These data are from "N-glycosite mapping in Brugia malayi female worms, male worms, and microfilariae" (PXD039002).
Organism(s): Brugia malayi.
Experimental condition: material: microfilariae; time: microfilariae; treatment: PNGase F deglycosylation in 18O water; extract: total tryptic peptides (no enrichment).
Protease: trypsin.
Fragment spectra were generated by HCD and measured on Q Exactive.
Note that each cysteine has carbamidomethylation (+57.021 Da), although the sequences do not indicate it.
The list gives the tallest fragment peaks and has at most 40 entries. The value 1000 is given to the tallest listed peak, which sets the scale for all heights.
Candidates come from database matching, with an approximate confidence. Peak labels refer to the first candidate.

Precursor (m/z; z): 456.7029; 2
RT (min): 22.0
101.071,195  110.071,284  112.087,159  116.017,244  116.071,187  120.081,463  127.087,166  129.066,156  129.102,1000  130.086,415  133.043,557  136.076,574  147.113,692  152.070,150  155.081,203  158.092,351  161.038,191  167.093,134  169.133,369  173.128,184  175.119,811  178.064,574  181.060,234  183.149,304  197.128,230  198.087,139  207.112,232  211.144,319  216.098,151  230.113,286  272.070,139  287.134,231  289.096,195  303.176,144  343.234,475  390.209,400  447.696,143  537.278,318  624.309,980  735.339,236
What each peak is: y1 +R (175.119), y2 +Q (303.176), y3 +S (390.209), y4 +F (537.278), y5 +S (624.309), b2 +CQ (289.096), y1-NH3 (158.092), y6-NH3 (735.339), b2-NH3 (272.070), a1 (133.043), precursor-H2O++ (447.696), imm Q (101.071), imm R-NH3 (112.087), imm F (120.081)
Putative peptide: CQSFSQR 0.99
Molecular formula: C36H57N13O13S
Error: -0.8 ppm